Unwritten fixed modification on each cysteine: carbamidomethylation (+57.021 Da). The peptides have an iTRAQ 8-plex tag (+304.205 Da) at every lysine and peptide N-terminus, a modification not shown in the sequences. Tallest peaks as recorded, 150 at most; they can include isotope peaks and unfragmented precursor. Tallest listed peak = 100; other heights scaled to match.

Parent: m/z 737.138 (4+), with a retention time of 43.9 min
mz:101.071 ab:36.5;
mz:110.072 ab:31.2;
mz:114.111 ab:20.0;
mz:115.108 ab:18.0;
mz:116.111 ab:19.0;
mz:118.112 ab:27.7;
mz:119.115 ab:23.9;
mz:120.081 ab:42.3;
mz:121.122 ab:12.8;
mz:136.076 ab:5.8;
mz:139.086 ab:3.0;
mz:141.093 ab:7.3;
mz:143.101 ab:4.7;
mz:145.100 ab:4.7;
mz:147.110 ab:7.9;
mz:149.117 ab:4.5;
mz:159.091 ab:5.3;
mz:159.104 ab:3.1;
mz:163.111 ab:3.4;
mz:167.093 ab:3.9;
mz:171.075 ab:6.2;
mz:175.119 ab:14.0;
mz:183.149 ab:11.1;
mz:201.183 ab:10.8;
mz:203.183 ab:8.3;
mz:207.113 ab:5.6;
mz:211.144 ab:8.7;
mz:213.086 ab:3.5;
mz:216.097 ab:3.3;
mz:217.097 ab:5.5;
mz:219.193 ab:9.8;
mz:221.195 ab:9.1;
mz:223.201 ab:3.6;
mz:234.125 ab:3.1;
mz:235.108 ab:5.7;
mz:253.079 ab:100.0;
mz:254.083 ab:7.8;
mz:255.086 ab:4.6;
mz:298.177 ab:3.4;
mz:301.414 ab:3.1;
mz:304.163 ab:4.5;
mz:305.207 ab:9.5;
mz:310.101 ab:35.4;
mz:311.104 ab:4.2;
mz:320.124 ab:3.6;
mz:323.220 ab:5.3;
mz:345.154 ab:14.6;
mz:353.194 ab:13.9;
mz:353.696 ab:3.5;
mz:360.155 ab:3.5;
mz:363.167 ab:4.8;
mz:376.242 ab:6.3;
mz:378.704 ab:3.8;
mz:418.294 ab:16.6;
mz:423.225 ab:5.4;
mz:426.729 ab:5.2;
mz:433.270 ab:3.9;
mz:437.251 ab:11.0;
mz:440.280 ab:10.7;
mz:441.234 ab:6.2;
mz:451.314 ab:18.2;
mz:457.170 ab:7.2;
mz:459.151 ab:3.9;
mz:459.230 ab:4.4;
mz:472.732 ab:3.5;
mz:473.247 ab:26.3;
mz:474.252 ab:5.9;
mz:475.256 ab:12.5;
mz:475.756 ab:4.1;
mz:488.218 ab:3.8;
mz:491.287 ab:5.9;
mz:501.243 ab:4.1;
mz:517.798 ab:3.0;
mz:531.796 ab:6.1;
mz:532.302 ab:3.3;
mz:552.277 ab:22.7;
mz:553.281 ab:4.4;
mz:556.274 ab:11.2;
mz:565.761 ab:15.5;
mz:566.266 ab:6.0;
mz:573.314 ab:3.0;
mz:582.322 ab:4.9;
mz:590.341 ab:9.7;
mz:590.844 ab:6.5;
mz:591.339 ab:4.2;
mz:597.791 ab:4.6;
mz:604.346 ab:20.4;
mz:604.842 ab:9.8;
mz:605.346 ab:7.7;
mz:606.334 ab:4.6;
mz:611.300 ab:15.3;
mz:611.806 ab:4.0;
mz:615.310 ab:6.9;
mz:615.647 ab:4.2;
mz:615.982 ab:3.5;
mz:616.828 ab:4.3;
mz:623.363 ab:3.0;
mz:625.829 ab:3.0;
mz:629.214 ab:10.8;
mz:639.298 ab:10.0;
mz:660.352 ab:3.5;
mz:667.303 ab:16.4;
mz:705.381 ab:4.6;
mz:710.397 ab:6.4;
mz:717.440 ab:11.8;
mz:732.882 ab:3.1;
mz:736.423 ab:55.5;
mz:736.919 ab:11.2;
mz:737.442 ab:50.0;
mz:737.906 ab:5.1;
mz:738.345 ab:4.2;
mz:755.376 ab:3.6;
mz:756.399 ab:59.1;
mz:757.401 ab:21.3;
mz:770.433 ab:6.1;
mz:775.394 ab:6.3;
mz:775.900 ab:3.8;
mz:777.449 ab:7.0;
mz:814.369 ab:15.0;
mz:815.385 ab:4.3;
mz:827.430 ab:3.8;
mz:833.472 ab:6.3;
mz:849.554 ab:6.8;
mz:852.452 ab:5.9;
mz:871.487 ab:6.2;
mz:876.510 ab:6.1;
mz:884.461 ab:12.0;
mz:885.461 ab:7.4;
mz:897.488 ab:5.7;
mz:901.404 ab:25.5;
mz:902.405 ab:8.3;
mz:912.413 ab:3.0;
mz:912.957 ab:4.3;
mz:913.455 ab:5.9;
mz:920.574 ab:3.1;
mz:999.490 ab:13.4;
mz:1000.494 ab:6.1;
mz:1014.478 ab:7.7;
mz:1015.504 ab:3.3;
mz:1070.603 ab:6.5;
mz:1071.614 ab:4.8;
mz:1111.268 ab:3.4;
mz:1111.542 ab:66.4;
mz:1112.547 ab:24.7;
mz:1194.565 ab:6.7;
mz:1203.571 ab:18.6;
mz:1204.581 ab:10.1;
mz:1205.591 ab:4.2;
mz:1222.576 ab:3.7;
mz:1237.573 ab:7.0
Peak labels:
451.31  y1
623.36  y3
770.43  y4
871.49  y5
756.40  y10(2+)
705.38  b3
353.19  b3(2+)
852.45  b4
426.73  b4(2+)
475.26  b5(2+)
531.80  b6(2+)
582.32  b7(2+)
625.83  b8(2+)
775.39  b11(2+)
912.96  b13(2+)
606.33  y3-NH3
573.31  b7-H2O(2+)
616.83  b8-H2O(2+)
660.35  b9-H2O(2+)
732.88  precursor-NH3(4+)
101.07  immonium Q
110.07  immonium H
114.11  reporter ion
115.11  reporter ion
116.11  reporter ion
118.11  reporter ion
119.12  reporter ion
121.12  reporter ion
353.70  b3(2+)+i
475.76  b5(2+)+i
532.30  b6(2+)+i
775.90  b11(2+)+i
913.46  b13(2+)+i
Likeliest peptide: REDFPITSSPDFQIHTFGDK
Conf.: confident, 99%
Other possibilities: none close
Mods: only the fixed ones; Monoisotopic mass: 2944.5180 Da; Share of listed intensity explained: 24%; Bonds covered: 13 of 19; Precursor neutral mass: 2944.523 Da; Specificity: one end was not made by the enzyme; Stretches of unproven order: R1-D3, S9-P10, F12-Q13, I14-H15, G18-D19

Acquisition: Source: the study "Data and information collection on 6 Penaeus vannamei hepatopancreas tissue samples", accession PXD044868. Sample source (organism): Penaeus vannamei. Sample details: material: hepatopancreas; treatment: white spot syndrome virus infection; time: 12 h post infection. Proteolysis was carried out with trypsin. Tandem mass spectra were obtained on Q Exactive HF.